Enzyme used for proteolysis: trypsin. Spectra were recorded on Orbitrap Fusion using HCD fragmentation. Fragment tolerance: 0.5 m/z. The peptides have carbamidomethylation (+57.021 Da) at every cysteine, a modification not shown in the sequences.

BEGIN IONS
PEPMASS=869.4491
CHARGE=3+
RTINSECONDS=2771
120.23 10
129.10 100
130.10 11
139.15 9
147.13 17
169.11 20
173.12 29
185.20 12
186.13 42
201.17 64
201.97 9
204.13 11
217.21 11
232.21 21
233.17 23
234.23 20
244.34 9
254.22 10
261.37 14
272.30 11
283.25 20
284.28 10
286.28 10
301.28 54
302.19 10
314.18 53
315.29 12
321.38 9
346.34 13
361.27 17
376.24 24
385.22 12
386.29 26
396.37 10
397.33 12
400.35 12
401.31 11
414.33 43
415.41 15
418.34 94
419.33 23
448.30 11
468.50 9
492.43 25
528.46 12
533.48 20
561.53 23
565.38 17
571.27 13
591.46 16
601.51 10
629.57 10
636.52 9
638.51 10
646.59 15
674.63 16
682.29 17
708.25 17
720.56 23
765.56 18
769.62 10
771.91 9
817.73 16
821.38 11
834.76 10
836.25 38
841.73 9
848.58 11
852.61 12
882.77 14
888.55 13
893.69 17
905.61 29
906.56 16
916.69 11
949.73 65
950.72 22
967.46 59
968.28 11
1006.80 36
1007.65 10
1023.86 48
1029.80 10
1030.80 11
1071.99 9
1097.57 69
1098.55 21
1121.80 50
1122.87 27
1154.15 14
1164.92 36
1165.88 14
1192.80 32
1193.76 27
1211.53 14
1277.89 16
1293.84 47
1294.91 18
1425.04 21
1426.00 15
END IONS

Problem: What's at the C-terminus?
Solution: It is lysine (K).

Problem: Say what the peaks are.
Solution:
  120.23 imm. F
  147.13 y1
  186.13 b2
  283.25 b3-H2O or y5^2
  301.28 b3
  321.38 y3
  396.37 b4-H2O
  397.33 b4-NH3
  400.35 y4-H2O
  414.33 b4
  415.41 b4 iso1
  418.34 y4
  419.33 y4 iso1
  561.53 b5
  565.38 y5
  636.52 y6
  674.63 b6
  708.25 y13^2
  765.56 y7
  771.91 y14^2
  836.25 y16^2
  852.61 y8
  893.69 y17^2
  949.73 y9
  950.72 y9 iso1
  967.46 y18^2
  1023.86 y19^2
  1164.92 y11
  1165.88 y11 iso1
  1192.80 b11
  1193.76 b11 iso1
  1211.53 y22^2
  1277.89 y12

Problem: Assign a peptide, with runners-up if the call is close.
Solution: GKDIFIFDGAQHISKPSEAFPSSK
Reliability: confident